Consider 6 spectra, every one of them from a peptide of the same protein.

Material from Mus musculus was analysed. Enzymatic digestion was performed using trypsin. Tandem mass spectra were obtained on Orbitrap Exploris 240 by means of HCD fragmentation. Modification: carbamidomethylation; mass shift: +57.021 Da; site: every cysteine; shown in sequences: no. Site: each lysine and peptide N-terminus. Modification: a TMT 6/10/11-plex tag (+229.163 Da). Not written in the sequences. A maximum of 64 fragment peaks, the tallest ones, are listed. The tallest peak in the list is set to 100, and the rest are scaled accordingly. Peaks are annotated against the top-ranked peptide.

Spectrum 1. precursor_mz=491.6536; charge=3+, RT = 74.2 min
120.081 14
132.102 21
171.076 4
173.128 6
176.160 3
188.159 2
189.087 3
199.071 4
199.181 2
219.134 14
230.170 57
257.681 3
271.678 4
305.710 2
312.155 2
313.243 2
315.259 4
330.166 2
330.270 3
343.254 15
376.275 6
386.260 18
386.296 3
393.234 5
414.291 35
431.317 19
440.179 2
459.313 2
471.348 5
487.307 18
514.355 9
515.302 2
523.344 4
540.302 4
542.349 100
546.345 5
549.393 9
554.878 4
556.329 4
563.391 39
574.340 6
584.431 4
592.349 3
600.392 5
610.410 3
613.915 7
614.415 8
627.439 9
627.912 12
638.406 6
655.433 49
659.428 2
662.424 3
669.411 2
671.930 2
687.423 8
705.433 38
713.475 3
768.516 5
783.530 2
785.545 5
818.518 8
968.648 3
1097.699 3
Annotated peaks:
132.102 y1
219.134 y2
230.170 tag ion
315.259 a1
330.166 y3-H2O
343.254 b1
386.296 a2
414.291 b2
459.313 int. KE-CO
471.348 int. IK
487.307 int. KE
514.355 a3
542.349 b3
554.878 b6-NH3²⁺
556.329 int. KES-H2O
563.391 b6²⁺
574.340 int. KES
584.431 int. LIK
600.392 int. IKE
627.439 a4
627.912 b7²⁺
638.406 b4-NH3
655.433 b4
662.424 b8-H2O²⁺
687.423 y4-H2O
705.433 y4
713.475 int. LIKE
768.516 b5
818.518 y5
Ranked matches:
  LAQLIKESL (confident, 99%)

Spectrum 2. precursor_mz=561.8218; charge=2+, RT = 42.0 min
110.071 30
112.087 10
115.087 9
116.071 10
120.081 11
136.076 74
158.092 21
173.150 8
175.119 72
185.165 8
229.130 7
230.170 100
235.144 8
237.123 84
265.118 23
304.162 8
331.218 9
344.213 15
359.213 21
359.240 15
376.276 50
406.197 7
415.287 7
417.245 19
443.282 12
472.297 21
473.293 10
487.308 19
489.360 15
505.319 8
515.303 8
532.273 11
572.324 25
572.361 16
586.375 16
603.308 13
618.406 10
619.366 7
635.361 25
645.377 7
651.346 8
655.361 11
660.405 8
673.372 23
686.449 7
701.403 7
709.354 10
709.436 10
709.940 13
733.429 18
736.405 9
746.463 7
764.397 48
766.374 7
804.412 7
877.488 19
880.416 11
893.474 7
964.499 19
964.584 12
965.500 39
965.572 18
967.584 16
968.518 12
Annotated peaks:
112.087 immonium R-NH3
136.076 immonium Y
158.092 y1-NH3
175.119 y1
229.130 y2-NH3
230.170 tag ion
331.218 a1
359.213 b1
359.240 y3
406.197 int. IYE
472.297 b2
635.361 b3
651.346 y5
736.405 a4
764.397 b4
877.488 b5
Ranked matches:
  EIYELAR (confident, 98%)

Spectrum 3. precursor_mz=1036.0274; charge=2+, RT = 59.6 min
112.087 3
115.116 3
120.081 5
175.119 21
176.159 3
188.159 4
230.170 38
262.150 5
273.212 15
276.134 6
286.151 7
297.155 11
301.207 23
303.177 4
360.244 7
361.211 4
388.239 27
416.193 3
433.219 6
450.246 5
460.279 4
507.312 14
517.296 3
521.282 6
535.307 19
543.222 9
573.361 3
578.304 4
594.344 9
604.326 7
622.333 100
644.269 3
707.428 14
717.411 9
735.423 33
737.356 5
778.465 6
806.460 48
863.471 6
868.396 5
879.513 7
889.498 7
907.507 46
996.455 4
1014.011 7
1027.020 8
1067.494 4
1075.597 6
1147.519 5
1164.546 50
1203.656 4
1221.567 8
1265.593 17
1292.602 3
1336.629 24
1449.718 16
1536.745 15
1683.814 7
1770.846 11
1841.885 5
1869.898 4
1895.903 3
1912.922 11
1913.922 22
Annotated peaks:
112.087 immonium R-NH3
120.081 immonium F
175.119 y1
230.170 tag ion
273.212 a1
276.134 int. FQ
286.151 y2-NH3
297.155 int. PAQ
301.207 b1
303.177 y2
360.244 a2
388.239 b2
433.219 y3-NH3
450.246 y3
507.312 a3
517.296 b3-H2O
521.282 y4
535.307 b3
543.222 int. PAQMD
594.344 a4
604.326 b4-H2O
622.333 b4
644.269 int. PAQMDT
707.428 a5
717.411 b5-H2O
735.423 b5
737.356 y6
778.465 a6
806.460 b6
868.396 y7
879.513 a7
889.498 b7-H2O
907.507 b7
996.455 y8
1027.020 prec-H2O²⁺
1067.494 y9
1075.597 b9
1147.519 y10-NH3
1164.546 y10
1203.656 b10
1265.593 y11
1336.629 y12
1449.718 b12
1536.745 y14
1683.814 y15
1770.846 y16
Ranked matches:
  ASFSLATPAQMDTAFQR (confident, 99%)

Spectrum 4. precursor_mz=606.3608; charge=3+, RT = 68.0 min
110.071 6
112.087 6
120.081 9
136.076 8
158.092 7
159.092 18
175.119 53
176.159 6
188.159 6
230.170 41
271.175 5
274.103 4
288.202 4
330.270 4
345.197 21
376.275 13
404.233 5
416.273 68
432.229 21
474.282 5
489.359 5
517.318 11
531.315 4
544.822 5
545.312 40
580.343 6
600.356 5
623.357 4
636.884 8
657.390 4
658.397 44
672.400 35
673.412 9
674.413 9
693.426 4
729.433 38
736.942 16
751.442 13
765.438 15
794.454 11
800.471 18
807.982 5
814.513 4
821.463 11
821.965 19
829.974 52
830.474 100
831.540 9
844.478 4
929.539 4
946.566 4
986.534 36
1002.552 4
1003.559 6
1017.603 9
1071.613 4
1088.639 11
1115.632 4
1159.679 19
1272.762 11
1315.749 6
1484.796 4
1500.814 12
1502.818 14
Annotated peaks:
112.087 immonium R-NH3
158.092 y1-NH3
159.092 immonium W
175.119 y1
230.170 tag ion
271.175 y2-NH3
288.202 y2
345.197 b1
404.233 a2
416.273 y4²⁺
432.229 b2
474.282 y3
517.318 a3
544.822 y7²⁺
545.312 b3
580.343 y8²⁺
600.356 prec-H2O³⁺
636.884 y9²⁺
658.397 b4
672.400 b9²⁺
693.426 y10²⁺
729.433 b5
736.942 y11²⁺
765.438 b10²⁺
800.471 b6
814.513 y4-NH3
831.540 y4
929.539 y5-NH3
946.566 y5
986.534 b8
1017.603 y6
1071.613 y7-NH3
1088.639 y7
1159.679 y8
1272.762 y9
Ranked matches:
  DSILAAADKWLR (confident, 99%)

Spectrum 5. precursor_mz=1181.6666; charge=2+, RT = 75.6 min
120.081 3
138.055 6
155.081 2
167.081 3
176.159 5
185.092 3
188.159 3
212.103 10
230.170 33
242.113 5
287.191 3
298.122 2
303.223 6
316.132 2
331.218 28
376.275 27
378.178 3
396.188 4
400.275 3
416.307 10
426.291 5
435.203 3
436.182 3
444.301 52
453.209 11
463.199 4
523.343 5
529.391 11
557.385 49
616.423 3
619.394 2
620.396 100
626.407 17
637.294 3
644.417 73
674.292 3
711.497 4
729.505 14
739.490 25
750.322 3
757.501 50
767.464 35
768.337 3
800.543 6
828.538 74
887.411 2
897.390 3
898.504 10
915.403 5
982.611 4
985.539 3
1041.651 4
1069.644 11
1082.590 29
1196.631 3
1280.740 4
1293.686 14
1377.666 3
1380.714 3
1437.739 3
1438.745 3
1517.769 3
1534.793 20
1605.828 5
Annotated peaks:
120.081 immonium F
155.081 int. PG
167.081 int. SP-H2O
185.092 int. SP
212.103 int. PN
230.170 tag ion
242.113 int. PGS
298.122 int. PSM-H2O
303.223 a1
316.132 int. PSM
331.218 b1
376.275 y1
396.188 int. SPNP
416.307 a2
426.291 b2-H2O
444.301 b2
453.209 int. PGSPN
463.199 int. PSMF
523.343 y2
529.391 a3
557.385 b3
616.423 a4
620.396 y3
626.407 b4-H2O
644.417 b4
674.292 int. PNPSMF
729.505 a5
739.490 b5-H2O
757.501 b5
767.464 y4
800.543 a6
828.538 b6
898.504 y5
982.611 b8
985.539 y6
1041.651 a9
1069.644 b9
1082.590 y7
1196.631 y8
1280.740 b11
1293.686 y9
1380.714 y10
1437.739 y11
1438.745 y11 M+1
1517.769 y12-NH3
1534.793 y12
1605.828 y13
Ranked matches:
  TLISLAPGSPNPSMFPFK (confident, 99%)

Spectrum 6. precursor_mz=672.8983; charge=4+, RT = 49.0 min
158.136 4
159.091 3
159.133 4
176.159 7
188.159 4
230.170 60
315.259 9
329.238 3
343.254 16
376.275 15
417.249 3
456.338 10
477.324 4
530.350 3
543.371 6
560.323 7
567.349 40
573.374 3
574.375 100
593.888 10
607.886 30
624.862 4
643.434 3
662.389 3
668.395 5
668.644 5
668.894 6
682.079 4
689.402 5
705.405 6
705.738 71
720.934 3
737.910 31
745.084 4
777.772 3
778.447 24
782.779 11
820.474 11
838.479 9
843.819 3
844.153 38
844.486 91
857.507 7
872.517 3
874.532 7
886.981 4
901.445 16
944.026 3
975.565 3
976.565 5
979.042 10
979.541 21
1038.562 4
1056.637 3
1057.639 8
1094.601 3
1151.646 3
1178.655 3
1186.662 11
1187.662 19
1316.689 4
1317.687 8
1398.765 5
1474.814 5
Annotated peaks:
159.091 immonium W
230.170 tag ion
315.259 a1
343.254 b1
376.275 y1
456.338 b2
477.324 y2
543.371 b3
560.323 int. DSK
567.349 y6²⁺
574.375 y3
607.886 b6²⁺
624.862 y7²⁺
668.395 prec-H2O⁴⁺
668.644 prec-NH3⁴⁺
668.894 prec-NH3⁴⁺ M+1
689.402 y4
705.738 b12³⁺
720.934 b8²⁺
737.910 y9²⁺
745.084 y13³⁺
778.447 b9²⁺
782.779 y14³⁺
857.507 b5
901.445 int. PEDSKD
1474.814 y9
Ranked matches:
  ILSQWKPEDSKDPTK (confident, 99%)

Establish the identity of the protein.
Kynurenine/alpha-aminoadipate aminotransferase, mitochondrial (Aadat, Q9WVM8).

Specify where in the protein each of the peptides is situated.
TLISLAPGSPNPSMFPFK (32-49), ILSQWKPEDSKDPTK (174-188), EIYELAR (215-221), DSILAAADKWLR (331-342), ASFSLATPAQMDTAFQR (400-416), LAQLIKESL (417-425).

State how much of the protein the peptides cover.
18% of the protein: 78 of 425 residues.